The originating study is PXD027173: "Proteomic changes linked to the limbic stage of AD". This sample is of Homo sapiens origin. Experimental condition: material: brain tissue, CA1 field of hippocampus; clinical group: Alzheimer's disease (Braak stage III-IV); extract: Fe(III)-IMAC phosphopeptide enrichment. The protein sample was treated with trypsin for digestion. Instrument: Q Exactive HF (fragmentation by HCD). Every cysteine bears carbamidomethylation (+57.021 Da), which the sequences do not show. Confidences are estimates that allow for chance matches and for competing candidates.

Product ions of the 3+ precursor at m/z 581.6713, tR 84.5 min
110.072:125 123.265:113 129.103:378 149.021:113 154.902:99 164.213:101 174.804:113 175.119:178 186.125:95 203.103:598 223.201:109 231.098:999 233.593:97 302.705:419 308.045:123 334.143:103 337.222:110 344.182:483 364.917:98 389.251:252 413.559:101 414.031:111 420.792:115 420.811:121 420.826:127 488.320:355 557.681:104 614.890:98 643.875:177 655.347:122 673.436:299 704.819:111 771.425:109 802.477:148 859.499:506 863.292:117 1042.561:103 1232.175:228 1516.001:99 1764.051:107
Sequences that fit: {"TELLKDAIGEGKVTLR": "99%"}
Modifications: none
Chemical formula: C76H135N21O25
Calculated mass: 1741.9938 Da
Precursor error: -1.0 ppm
Share of listed intensity explained: 54%
Cleavages seen: 10 of 15
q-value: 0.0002
Source protein: Myelin-oligodendrocyte glycoprotein (MOG, Q16653)
Residues: 98-113
Precursor neutral mass: 1741.992 Da
Peak labels:
mz,ion
175.119,y1+
186.125,y3-H2O++
203.103,a2+
231.098,b2+
337.222,y6++
344.182,b3+
389.251,y3+
488.320,y4+
643.875,y12++
673.436,y6+
771.425,b7+
802.477,y7+
859.499,y8+